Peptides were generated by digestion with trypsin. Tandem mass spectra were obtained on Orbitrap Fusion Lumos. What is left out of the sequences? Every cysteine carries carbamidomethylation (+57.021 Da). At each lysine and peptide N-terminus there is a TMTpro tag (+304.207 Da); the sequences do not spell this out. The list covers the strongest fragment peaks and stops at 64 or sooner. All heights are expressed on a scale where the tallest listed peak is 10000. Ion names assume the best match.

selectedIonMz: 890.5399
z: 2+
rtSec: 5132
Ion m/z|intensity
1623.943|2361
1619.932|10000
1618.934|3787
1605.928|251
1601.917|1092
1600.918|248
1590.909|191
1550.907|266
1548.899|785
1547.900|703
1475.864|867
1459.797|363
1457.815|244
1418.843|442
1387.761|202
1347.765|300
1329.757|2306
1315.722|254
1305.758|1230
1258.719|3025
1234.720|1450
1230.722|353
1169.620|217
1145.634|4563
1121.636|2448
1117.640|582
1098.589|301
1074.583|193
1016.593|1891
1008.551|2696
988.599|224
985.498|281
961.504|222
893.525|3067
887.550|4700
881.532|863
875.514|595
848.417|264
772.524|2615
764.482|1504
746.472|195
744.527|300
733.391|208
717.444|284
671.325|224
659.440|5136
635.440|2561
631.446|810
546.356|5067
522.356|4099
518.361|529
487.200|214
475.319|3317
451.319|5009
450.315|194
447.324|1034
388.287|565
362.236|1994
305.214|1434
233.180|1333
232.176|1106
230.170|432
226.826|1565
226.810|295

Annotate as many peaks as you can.
y1 +K (451.319), y2 +A (522.356), y3 +L (635.440), y4 +E (764.482), y5 +E (893.525), y6 +D (1008.551), y7 +L (1121.636), y8 +L (1234.720), y9 +A (1305.758), y10 +L (1418.843), b1 +G (362.236), b2 +L (475.319), b3 +A (546.356), b4 +L (659.440), b5 +L (772.524), b6 +D (887.550), b7 +E (1016.593), b8 +E (1145.634), b9 +L (1258.719), b10 +A (1329.757), y4-H2O (746.472), y5-H2O (875.514), a2 (447.324), a3 (518.361), a4 (631.446), a5 (744.527), a7 (988.599), a8 (1117.640), a9 (1230.722), precursor-H2O^2 (881.532), internal-LDEE (487.200), intact tag (305.214)

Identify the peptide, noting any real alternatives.
1. GLALLDEELAK (confidence 99%)

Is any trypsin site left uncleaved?
Zero missed sites.

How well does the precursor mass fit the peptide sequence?
The calculated m/z comes out at 890.5392, for an error of +0.8 ppm.